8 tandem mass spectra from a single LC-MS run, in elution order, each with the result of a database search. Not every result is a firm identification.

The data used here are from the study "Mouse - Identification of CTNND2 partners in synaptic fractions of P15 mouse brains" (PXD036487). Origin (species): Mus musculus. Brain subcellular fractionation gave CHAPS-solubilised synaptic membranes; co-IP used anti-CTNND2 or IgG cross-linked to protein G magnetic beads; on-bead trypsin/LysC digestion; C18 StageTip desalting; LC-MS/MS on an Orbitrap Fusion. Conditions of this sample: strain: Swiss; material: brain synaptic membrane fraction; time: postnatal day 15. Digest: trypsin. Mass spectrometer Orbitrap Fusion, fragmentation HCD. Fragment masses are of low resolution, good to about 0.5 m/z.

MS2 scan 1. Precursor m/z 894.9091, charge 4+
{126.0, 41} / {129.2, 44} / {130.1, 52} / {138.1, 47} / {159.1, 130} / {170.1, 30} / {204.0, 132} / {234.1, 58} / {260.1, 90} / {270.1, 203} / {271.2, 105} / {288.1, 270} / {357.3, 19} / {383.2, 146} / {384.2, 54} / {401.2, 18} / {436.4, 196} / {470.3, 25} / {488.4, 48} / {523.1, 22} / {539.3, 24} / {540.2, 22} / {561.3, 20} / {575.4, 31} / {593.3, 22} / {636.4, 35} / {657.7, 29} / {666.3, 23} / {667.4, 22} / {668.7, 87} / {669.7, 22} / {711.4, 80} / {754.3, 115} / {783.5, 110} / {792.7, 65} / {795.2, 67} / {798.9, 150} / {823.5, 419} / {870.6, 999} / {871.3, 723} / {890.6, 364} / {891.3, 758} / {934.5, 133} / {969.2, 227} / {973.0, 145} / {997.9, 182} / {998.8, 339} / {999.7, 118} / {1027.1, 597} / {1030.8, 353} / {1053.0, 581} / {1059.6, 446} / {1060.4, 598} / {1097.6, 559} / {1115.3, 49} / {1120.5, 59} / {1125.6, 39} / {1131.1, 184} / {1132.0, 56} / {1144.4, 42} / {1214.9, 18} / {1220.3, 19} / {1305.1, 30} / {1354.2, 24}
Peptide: not identified

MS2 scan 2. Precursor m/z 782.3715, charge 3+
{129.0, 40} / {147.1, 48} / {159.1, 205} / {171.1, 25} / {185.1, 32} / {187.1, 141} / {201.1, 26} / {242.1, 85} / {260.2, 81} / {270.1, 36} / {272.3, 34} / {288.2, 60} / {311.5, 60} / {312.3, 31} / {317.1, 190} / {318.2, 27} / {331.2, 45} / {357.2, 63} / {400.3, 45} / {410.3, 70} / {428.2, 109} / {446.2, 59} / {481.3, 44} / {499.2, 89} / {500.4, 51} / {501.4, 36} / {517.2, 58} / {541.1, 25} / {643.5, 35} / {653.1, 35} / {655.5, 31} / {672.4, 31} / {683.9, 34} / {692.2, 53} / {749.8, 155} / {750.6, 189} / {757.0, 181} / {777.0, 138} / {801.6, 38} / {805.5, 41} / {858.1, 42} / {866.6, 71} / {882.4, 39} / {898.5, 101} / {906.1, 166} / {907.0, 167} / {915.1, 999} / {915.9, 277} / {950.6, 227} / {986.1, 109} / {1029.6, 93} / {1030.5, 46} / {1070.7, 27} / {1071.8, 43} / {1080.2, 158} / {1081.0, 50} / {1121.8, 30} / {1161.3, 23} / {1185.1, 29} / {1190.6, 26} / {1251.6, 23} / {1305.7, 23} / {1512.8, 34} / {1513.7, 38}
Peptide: SVTSAAPPSPATTHQHSLEEPSN, probability 90%
Molecular formula: C98H153N29O38
Share of listed intensity explained: 51%
From protein: A-kinase anchor protein 5 (Akap5, D3YVF0)
Peptide ends: one end was not made by the enzyme
Labelled peaks:
  159.1 a2+
  187.1 b2+
  260.2 a3+
  270.1 b3-H2O+
  288.2 b3+
  317.1 y3+
  357.2 b4-H2O+
  428.2 b5-H2O+ or y4-H2O+
  499.2 b6-H2O+
  517.2 b6+
  866.6 y16++
  906.1 y17-H2O++
  915.1 y17++
  950.6 y18++ or b19++
  986.1 y19++
  1029.6 y20++
  1080.2 y21++
  1305.7 b14+

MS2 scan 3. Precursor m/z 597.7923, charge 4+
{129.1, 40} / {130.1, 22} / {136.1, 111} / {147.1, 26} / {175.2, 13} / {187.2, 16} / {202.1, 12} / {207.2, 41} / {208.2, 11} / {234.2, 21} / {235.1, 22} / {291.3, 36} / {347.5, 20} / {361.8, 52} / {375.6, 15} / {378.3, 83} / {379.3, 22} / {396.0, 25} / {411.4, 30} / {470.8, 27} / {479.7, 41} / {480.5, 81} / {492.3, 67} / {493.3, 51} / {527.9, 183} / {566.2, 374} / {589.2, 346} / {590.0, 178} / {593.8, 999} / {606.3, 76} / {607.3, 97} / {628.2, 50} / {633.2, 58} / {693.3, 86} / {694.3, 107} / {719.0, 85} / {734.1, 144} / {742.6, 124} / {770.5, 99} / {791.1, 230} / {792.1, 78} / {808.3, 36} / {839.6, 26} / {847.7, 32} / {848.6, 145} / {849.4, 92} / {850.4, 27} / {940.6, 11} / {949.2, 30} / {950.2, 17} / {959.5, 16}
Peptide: YAMRDLVHRLPGGNNSN(+0.98)NSGSK, probability 35%; or YAMRDLVHRLPGGNN(+0.98)SNNSGSK, probability 30%; or YAMRDLVHRLPGGNNSNN(+0.98)SGSK, probability 15%; or YAMRDLVHRLPGGN(+0.98)NSNNSGSK, probability 10%
The site of the modification is ambiguous.
From protein: Catenin delta-2 (Ctnnd2, O35927)
Labelled peaks (top candidate):
  129.1 y1-H2O+
  136.1 immonium Y
  147.1 y1+
  207.2 a2+
  234.2 y2+
  235.1 b2+
  291.3 y3+
  378.3 y4+
  379.3 y4+ 13C
  492.3 y5+
  527.9 b14+++
  607.3 y6+
  693.3 y14-NH3++ or y14-H2O++
  694.3 y7+
  719.0 y20+++ or b20+++
  734.1 b13++
  770.5 y15++
  791.1 b14++
  808.3 y8+
  949.2 b17++

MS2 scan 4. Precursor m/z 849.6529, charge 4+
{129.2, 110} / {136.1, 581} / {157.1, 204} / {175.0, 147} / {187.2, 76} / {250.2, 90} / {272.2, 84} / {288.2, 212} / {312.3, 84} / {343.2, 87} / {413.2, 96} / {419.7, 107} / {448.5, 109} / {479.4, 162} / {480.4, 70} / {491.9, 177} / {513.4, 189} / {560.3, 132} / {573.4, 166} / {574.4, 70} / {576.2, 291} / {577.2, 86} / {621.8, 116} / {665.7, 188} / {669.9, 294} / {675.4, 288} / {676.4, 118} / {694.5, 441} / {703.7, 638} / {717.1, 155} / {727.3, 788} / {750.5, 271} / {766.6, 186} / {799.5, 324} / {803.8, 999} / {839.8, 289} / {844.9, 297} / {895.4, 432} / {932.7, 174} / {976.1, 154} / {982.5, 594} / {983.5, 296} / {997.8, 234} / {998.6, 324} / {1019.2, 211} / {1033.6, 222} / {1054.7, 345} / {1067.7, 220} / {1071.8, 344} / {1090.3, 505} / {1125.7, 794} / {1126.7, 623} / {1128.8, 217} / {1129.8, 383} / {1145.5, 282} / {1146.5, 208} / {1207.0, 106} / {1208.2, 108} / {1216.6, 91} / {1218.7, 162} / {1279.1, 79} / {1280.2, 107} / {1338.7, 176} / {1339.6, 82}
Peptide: ALPNHLHFHSLEHEEAMNAAYSGYVYTHR via the M+1 peak, probability 98%
Molecular formula: C152H216N44O44S
Share of listed intensity explained: 52%
From protein: Amyloid-beta A4 precursor protein-binding family A member 1 (Apba1, B2RUJ5)
Labelled peaks:
  136.1 immonium Y
  157.1 a2+ or y1-H2O+
  175.0 y1+
  312.3 y2+
  413.2 y3+
  419.7 y6++
  448.5 y7++
  491.9 y8++
  573.4 y9++
  576.2 y4+
  577.2 y4+ 13C
  675.4 y5+
  676.4 y5+ 13C
  703.7 b18+++
  727.3 b19+++
  844.9 prec-H2O++++
  895.4 y7+
  982.5 y8+
  983.5 y8+ 13C
  997.8 b17++
  1054.7 b18++
  1067.7 b9+
  1090.3 b19++
  1125.7 b20++
  1145.5 y9+
  1146.5 y9+ 13C
  1207.0 b21++
  1216.6 y10+
  1279.1 b23++

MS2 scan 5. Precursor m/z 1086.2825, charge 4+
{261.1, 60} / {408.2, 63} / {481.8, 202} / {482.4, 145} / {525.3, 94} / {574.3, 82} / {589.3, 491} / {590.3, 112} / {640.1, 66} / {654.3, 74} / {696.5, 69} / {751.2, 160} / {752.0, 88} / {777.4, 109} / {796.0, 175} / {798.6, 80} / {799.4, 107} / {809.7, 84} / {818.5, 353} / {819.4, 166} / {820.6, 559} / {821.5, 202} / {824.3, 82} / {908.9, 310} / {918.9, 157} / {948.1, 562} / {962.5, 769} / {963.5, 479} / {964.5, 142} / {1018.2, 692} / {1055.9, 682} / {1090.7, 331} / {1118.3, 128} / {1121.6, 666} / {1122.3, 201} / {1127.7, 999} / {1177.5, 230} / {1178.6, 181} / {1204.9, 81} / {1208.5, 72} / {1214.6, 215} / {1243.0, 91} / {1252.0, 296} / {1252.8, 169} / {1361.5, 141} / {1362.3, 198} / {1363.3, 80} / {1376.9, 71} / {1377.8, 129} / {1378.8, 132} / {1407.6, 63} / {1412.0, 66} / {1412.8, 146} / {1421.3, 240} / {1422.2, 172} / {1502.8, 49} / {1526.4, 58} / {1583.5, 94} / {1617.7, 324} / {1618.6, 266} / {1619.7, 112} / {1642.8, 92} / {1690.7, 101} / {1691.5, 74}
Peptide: AQQSTERDGAPHLQAPPRPSEDAEGQSPLLSQPYIPSTER via the M+1 peak, probability 40%; or AQQSTERDGAPHLQAPPRPSEDAEGQSPLLSQ(+0.98)PYIPSTER, probability 20%; or AQQSTERDGAPHLQAPPRPSEDAEGQ(+0.98)SPLLSQPYIPSTER, probability 10%; or AQ(+0.98)QSTERDGAPHLQAPPRPSEDAEGQSPLLSQPYIPSTER, probability 5%
Labelled peaks (top candidate):
  481.8 y8++
  589.3 y5+
  590.3 y5+ 13C
  640.1 b12++
  696.5 b13++
  751.2 y13++
  796.0 b15++
  918.9 b26+++
  948.1 b27+++
  962.5 y8+
  963.5 y8+ 13C
  1018.2 b29+++
  1055.9 b30+++
  1090.7 y9+
  1127.7 b21++
  1177.5 y10+
  1178.6 y10+ 13C
  1252.0 b35+++
  1377.8 b26++
  1412.0 y26++
  1421.3 b27++
  1502.8 b14-NH3+
  1526.4 b29++
  1690.7 b32++

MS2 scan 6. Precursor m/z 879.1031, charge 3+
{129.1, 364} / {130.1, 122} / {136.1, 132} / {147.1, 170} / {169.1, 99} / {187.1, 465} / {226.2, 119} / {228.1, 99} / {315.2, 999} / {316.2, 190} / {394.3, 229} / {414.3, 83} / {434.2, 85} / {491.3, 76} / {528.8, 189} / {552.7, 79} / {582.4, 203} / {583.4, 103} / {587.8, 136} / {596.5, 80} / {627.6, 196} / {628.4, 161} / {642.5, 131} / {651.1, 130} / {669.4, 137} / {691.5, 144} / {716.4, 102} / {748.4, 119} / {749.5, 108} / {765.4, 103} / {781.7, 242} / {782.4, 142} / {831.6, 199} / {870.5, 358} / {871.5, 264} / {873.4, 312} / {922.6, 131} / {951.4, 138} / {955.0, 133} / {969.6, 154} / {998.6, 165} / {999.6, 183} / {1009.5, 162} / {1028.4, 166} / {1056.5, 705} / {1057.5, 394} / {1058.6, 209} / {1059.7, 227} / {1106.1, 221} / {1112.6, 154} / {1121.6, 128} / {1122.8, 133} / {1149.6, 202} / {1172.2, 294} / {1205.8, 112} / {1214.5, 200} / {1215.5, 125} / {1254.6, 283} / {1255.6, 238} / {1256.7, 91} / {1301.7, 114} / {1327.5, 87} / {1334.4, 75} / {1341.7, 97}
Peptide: KPPAPPSPVQSQS(+79.97)PSTNWSPAVPAK, probability 35%; or KPPAPPSPVQS(+79.97)QSPSTNWSPAVPAK, probability 30%; or KPPAPPS(+79.97)PVQSQSPSTNWSPAVPAK, probability 25%; or KPPAPPSPVQSQSPSTNWS(+79.97)PAVPAK, probability 5%
The site of the modification is ambiguous.
From protein: Serine/arginine repetitive matrix protein 1 (Srrm1, Q52KI8)
Labelled peaks (top candidate):
  129.1 y1-H2O+
  147.1 y1+
  226.2 b2+
  315.2 y3+
  394.3 b4+
  414.3 y4+
  491.3 b5+
  582.4 y6+
  583.4 y6+ 13C
  642.5 b13-H3PO4++
  669.4 y7+
  691.5 b13++
  873.4 prec-H2O+++
  969.6 y9+
  999.6 b10+
  1121.6 y21++
  1205.8 y23++
  1214.5 b12+
  1215.5 b12+ 13C
  1254.6 y12+
  1255.6 y12+ 13C

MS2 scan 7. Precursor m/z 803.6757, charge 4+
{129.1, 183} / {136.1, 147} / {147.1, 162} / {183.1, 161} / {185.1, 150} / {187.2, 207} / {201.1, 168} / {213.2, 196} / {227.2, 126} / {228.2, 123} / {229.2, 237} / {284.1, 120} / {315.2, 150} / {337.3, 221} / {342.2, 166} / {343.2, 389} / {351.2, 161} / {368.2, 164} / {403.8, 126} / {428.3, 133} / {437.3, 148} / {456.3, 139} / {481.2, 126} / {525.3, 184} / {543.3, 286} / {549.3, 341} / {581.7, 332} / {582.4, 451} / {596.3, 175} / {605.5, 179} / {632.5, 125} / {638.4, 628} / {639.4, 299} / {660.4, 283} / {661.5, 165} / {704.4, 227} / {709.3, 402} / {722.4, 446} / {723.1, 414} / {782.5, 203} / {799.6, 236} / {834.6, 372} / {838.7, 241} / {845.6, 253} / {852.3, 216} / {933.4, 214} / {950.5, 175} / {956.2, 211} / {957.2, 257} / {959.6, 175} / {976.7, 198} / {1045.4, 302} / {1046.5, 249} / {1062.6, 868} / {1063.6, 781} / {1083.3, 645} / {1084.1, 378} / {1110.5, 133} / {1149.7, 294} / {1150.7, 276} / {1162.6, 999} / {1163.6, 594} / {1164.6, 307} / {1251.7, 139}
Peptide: IDLPAGAAPPAAPDAGSDFTVIPTFVTENKVK via the M+2 peak, probability 90%
Molecular formula: C146H229N35O46
Share of listed intensity explained: 34%
From protein: Centriolar coiled-coil protein of 110 kDa (Ccp110, Q7TSH4)
Labelled peaks:
  129.1 y1-H2O+
  147.1 y1+
  201.1 a2+
  229.2 b2+ or y2-NH3+
  342.2 b3+
  549.3 b6-H2O+
  638.4 b7+ or y11++
  709.3 b8+
  722.4 y20+++
  834.6 y24+++
  1045.4 b12+
  1046.5 b12+ 13C
  1083.3 y20++
  1162.6 y10+
  1163.6 y10+ 13C

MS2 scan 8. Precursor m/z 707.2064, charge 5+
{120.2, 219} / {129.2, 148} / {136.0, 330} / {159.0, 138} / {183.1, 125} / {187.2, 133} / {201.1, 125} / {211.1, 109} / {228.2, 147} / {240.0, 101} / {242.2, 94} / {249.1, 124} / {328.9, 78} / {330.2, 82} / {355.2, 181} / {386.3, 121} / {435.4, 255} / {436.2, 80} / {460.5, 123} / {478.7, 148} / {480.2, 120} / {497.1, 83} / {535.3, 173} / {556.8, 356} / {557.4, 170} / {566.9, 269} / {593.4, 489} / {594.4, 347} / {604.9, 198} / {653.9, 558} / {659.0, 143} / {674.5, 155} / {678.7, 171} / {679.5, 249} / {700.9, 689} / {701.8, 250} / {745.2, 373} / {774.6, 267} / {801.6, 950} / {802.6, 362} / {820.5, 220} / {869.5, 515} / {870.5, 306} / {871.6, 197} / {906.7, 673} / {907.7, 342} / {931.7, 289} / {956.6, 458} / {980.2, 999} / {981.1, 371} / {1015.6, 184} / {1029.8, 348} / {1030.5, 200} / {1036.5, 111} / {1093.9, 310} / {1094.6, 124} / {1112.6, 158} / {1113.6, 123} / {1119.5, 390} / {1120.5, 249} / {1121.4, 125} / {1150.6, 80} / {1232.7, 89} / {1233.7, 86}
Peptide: DVHNRIVIRGLNTIPLFVQLLYSPIENIQR via the M+1 peak, probability 90%
Molecular formula: C161H264N46O43
Share of listed intensity explained: 47%
From protein: Catenin beta-1 (Ctnnb1, Q02248)
Labelled peaks:
  120.2 immonium F
  136.0 immonium Y
  187.2 a2+
  330.2 y5++
  435.4 y7++
  604.9 b16+++
  653.9 b17+++
  745.2 b13++
  801.6 b14++
  869.5 y7+
  870.5 y7+ 13C
  906.7 b16++
  956.6 y8+
  980.2 b17++
  1029.8 b18++
  1093.9 b19++
  1119.5 y9+
  1120.5 y9+ 13C
  1150.6 b20++
  1232.7 y10+
  1233.7 y10+ 13C